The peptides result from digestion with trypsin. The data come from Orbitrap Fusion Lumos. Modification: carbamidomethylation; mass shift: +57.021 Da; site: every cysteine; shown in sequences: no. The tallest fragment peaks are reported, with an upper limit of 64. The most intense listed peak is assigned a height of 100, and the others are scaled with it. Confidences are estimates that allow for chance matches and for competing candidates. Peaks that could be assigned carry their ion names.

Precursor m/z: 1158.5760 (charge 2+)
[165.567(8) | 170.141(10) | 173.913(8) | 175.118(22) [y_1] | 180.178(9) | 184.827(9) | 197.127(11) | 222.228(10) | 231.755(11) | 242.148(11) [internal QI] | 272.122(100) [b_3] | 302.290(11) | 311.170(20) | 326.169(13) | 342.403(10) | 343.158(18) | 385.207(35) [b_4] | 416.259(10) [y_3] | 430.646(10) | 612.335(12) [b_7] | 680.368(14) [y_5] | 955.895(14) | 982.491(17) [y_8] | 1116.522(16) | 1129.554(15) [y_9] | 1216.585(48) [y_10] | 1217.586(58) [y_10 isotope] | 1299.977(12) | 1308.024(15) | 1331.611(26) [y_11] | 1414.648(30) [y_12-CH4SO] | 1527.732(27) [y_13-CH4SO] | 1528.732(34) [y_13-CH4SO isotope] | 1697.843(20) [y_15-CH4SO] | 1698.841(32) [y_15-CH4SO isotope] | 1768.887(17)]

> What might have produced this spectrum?
DGVIVAGLLM[Oxidation]DSFNSTTYQIR
Estimated confidence: 0.99